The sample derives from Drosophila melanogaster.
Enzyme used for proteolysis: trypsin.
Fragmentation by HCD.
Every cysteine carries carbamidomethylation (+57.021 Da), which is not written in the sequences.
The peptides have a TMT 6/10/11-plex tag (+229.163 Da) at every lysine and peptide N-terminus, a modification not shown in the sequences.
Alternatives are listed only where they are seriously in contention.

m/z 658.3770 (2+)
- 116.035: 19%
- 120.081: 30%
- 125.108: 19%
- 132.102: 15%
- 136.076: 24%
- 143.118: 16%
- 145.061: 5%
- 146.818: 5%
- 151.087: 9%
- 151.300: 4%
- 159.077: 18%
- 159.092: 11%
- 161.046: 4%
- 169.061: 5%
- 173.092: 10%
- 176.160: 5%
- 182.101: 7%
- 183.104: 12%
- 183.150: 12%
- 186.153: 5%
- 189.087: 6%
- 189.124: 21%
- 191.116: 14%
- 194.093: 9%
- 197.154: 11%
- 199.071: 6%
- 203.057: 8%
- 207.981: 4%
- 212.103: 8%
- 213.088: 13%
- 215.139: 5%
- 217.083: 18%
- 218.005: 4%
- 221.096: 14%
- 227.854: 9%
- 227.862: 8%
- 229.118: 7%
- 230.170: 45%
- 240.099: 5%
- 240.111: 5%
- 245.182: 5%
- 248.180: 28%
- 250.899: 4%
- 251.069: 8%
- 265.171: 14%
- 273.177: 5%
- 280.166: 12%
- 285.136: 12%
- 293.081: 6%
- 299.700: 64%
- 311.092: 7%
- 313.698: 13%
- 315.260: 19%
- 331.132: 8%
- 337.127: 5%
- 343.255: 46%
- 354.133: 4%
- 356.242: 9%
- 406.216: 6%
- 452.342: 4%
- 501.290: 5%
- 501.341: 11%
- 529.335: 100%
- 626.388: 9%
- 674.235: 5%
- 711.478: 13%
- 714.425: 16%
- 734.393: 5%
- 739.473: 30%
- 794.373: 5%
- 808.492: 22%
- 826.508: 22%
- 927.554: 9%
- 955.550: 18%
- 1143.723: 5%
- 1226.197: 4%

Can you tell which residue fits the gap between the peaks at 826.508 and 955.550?
Gap of 129.042 observed, consistent with residue mass 129.043 for glutamate (E).

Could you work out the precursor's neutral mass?
It is 1314.739 Da, since (m/z − 1.00728) × 2 gives that value.

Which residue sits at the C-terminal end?
The residue is leucine or isoleucine (L/I).

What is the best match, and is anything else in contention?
{"IWPISEATGL": "99%"}

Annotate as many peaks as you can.
132.10 y1; 159.09 imm. W; 189.12 y2; 230.17 intact tag; 315.26 a1; 343.26 b1; 501.34 a2; 529.34 b2; 626.39 b3; 711.48 a4; 739.47 b4; 808.49 b5-H2O; 826.51 b5; 927.55 a6; 955.55 b6

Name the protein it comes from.
Mitochondrial inner membrane protease subunit (CG9240-RA, B3DML2), residues 204 to 213 (shared; other genes: 1).

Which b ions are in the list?
b1, b2, b3, b4, b5 and b6.